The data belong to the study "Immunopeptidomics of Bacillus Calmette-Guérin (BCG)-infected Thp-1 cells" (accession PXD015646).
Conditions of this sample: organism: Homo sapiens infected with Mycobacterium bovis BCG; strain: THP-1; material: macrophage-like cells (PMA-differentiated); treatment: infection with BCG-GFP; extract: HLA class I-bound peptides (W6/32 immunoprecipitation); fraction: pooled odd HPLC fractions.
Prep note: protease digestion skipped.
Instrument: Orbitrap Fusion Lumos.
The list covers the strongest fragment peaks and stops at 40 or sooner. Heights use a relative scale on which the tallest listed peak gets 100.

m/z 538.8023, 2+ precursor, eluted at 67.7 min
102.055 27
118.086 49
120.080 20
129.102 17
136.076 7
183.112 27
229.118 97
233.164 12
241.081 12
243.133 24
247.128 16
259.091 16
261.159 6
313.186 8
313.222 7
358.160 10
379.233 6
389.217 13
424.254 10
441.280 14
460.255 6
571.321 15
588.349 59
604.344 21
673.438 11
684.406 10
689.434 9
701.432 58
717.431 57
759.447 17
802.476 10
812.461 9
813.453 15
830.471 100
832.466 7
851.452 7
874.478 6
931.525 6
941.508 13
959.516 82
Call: KALQFLEEV 99%
Modifications: none; Monoisotopic mass: 1075.5914 Da; Mass error: -1.2 ppm; Explained intensity: 83%; Bond coverage: 6 of 8; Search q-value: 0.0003; Neutral mass: 1075.590 Da; Order not fixed by the main ion series: K1-L3
Matched peaks:
102.055 27 imm E
118.086 49 y1
120.080 20 imm F
129.102 17 none
136.076 7 none
183.112 27 b2-17
229.118 97 y2-18
233.164 12 int FL-28
241.081 12 int EE-18
243.133 24 int LE
247.128 16 y2
259.091 16 int EE
261.159 6 int FL
313.186 8 int ALQ
313.222 7 b3
358.160 10 y3-18
379.233 6 none
389.217 13 int LQF
424.254 10 b4-17
441.280 14 b4
460.255 6 int ALQF
571.321 15 b5-17
588.349 59 b5
604.344 21 none
673.438 11 a6
684.406 10 b6-17
689.434 9 none
701.432 58 b6
717.431 57 none
759.447 17 none
802.476 10 a7
812.461 9 b7-18
813.453 15 b7-17
830.471 100 b7
832.466 7 none
851.452 7 none
874.478 6 none
931.525 6 a8
941.508 13 b8-18
959.516 82 b8